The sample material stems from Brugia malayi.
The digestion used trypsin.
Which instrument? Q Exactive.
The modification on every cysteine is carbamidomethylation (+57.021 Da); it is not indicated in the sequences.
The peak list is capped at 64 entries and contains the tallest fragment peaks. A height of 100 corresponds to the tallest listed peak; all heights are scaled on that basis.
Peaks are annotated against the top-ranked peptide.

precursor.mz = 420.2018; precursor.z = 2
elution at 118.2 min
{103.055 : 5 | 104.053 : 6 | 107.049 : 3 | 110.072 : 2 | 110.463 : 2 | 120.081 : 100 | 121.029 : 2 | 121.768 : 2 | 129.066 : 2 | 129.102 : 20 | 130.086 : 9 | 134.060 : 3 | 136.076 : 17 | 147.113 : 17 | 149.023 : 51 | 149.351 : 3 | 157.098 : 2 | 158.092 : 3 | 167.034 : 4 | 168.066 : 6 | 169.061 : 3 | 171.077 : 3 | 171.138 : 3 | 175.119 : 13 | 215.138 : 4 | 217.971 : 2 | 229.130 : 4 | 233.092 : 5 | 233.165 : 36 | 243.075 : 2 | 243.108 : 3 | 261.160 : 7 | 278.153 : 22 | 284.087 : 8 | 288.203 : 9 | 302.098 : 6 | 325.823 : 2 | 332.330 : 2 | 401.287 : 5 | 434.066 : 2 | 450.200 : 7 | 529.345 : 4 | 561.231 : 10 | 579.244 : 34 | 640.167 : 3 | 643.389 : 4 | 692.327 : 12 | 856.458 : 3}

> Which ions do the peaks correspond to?
147.113 (y1 +K), 278.153 (y2 +M), 450.200 (y4 +GD), 579.244 (y5 +E), 692.327 (y6 +L), 261.160 (b2 +FL), 129.102 (y1-18), 130.086 (y1-17), 561.231 (y5-18), 233.165 (a2), 284.087 (EGD-18 internal), 302.098 (EGD internal), 104.053 (M immonium), 120.081 (F immonium)

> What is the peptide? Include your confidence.
FLEGDMK
Assignment confidence: 0.98

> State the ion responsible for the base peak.
The peak at m/z 120.081 is the ion F immonium, which here means the immonium ion of phenylalanine.

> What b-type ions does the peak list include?
b2.

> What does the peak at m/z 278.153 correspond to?
The annotation at m/z 278.153 is y2, which stands for the last 2 residues (MK), charge 1+.